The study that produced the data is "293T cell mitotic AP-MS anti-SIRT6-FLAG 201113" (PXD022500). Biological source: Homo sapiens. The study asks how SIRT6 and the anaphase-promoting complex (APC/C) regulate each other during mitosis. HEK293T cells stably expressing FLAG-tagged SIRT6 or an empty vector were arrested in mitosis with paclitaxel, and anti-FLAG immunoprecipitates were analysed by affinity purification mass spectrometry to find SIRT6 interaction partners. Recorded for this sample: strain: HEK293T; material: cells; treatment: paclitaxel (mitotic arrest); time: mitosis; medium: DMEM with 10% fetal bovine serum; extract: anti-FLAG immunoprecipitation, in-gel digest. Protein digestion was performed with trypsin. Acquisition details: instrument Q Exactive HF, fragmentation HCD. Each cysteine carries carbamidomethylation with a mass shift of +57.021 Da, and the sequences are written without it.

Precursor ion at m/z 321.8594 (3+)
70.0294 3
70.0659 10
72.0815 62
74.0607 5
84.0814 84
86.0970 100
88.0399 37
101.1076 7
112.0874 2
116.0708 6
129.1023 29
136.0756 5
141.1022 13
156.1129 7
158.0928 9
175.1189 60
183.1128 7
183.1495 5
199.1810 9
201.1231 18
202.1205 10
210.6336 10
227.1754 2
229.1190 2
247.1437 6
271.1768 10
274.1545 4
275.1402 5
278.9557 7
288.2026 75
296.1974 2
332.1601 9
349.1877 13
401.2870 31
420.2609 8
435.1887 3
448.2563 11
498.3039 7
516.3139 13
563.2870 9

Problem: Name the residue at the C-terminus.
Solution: Arginine, symbol R.

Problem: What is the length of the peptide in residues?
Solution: It contains 8 residues.

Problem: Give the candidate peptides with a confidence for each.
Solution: KYGVDLIR (confident, 99%)

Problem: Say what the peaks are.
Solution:
imm. V	72.0815
imm. K-NH3	84.0814
imm. L/I	86.0970
imm. D	88.0399
a1+	101.1076
imm. R-NH3	112.0874
imm. Y	136.0756
y1-NH3+	158.0928
y1+	175.1189
internal-LI-CO	199.1810
internal-DL-CO	201.1231
internal-LI	227.1754
internal-DL	229.1190
y2-NH3+	271.1768
b2-H2O+	274.1545
b2-NH3+	275.1402
y2+	288.2026
b3-NH3+	332.1601
b3+	349.1877
y3+	401.2870
a4+	420.2609
internal-YGVD	435.1887
b4+	448.2563
y4-H2O+	498.3039
y4+	516.3139
b5+	563.2870

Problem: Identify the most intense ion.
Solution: mz=86.0970; ion=imm. L/I; description=the immonium ion of leucine or isoleucine

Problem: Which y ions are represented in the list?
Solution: y1, y2, y3 and y4.

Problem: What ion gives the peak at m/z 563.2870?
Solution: The ion b5+ gives the peak at m/z 563.2870; it corresponds to the first 5 residues (KYGVD), charge 1+.